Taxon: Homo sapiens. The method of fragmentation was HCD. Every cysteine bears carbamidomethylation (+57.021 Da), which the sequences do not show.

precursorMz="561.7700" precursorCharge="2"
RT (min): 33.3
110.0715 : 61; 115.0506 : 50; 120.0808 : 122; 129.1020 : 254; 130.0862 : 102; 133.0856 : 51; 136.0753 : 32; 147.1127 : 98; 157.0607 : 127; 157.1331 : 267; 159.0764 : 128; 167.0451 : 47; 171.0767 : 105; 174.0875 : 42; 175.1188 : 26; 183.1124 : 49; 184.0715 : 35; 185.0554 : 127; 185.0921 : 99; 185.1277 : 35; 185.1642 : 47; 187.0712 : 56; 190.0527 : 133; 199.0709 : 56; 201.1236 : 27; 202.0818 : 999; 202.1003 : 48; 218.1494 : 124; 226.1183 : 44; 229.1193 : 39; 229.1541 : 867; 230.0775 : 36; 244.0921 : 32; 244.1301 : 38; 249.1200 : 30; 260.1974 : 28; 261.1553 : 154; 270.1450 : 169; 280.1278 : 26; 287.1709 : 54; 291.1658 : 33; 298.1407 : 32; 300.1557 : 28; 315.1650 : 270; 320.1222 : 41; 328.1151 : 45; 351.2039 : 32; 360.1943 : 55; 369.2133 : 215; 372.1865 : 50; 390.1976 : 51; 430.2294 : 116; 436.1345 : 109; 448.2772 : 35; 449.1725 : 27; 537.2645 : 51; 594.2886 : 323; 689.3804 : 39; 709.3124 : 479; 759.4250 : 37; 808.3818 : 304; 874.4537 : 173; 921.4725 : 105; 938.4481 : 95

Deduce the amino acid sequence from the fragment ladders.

Precursor at m/z 561.7700 and 2+, hence neutral mass 1121.525 Da.

Series: y; read from: C-terminus; start: water plus a proton (19.018):
y1 147.1127: +128.0949 = K
y2 261.1553: +114.0426 = N
y3 390.1976: +129.0423 = E
y4 537.2645: +147.0669 = F
y5 594.2886: +57.0241 = G
y6 709.3124: +115.0238 = D
y7 808.3818: +99.0694 = V
y8 921.4725: +113.0907 = L/I
Difference between MH+ and the last y ion: 201.06 = tentatively N + S, order unknown

In the b series, reading runs from the N-terminus and begins at a proton (1.007):
b2 202.0818: +201.0745 = tentatively N + S, order unknown
b3 315.1650: +113.0832 = L/I

Together the steps give <gap 201.0745>LVDGFENK, with each open stretch written as its mass. Each L may be isoleucine.

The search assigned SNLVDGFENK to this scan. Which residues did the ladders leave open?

- SN: calculated 201.075, observed 201.0745
Whole peptide: calculated 1121.535 Da, measured 1121.525.

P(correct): 0.90
Ion assignments:
120.08 → immonium F
129.10 → y1-18
130.09 → y1-17
147.11 → y1
174.09 → a2
184.07 → b2-18
185.06 → b2-17
202.08 → b2
244.09 → internal EN
244.13 → y2-17
261.16 → y2
287.17 → a3
298.14 → b3-17
315.17 → b3
320.12 → internal DGF
372.19 → y3-18
390.20 → y3
537.26 → y4
594.29 → y5
709.31 → y6
808.38 → y7
921.47 → y8